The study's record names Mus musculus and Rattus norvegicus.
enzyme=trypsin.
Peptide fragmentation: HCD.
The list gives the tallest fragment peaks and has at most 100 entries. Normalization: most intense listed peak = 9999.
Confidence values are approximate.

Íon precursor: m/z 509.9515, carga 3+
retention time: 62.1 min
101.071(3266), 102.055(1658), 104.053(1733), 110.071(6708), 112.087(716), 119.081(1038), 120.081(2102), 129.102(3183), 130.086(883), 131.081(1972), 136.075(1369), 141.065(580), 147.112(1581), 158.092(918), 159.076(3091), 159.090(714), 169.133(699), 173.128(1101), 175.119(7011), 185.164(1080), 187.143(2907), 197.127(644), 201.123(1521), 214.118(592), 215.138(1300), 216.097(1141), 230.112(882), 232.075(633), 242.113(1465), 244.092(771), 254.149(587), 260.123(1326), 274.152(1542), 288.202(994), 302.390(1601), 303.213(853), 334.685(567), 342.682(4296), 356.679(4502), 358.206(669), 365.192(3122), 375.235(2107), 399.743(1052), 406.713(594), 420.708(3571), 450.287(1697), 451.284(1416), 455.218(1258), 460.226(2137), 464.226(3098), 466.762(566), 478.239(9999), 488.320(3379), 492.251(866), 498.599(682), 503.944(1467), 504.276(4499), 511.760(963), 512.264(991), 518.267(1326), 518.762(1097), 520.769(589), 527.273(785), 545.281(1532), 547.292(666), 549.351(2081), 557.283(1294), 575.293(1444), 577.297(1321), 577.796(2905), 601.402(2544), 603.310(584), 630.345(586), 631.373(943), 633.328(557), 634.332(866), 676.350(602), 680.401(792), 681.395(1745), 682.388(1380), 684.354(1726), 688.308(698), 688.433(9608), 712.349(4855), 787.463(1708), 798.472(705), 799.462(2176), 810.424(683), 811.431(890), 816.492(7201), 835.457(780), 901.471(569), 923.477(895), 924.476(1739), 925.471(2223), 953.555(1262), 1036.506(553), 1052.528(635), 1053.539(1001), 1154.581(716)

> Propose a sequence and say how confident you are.
RFSSPHQSLLSIR (near certain, 99%)

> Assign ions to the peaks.
Q immonium at 101.071, H immonium at 110.071, R-NH3 immonium at 112.087, F immonium at 120.081, y1-NH3+ at 158.092, int(SL-CO) at 173.128, y1+ at 175.119, int(SL) at 201.123, int(QS) at 216.097, y2+ at 288.202, b6++ at 356.679, y3-NH3+ at 358.206, y3+ at 375.235, y7-H2O++ at 399.743, b7++ at 420.708, b8-H2O++ at 455.218, b4-H2O+ at 460.226, b8++ at 464.226, b4+ at 478.239, y4+ at 488.320, precursor-H2O+++ at 503.944, precursor-NH3+++ at 504.276, b9-H2O++ at 511.760, b9-H2O++ M+1 at 512.264, b9++ at 520.769, a5+ at 547.292, b5-H2O+ at 557.283, b5+ at 575.293, y5+ at 601.402, a6+ at 684.354, y6+ at 688.433, b6+ at 712.349, y7-NH3+ at 799.462, y7+ at 816.492, y8+ at 953.555

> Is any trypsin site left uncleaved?
After R1; 1 in total.

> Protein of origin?
Sodium channel protein type 2 subunit alpha (Scn2a, B1AWN6, Mus musculus), residues 551 to 563; it is shared, with other genes numbering 2.

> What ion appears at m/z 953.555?
The annotation at m/z 953.555 is y8+, which stands for the last 8 residues (HQSLLSIR), charge 1+.

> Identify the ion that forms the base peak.
m/z 478.239 represents b4+, namely the first 4 residues (RFSS), charge 1+.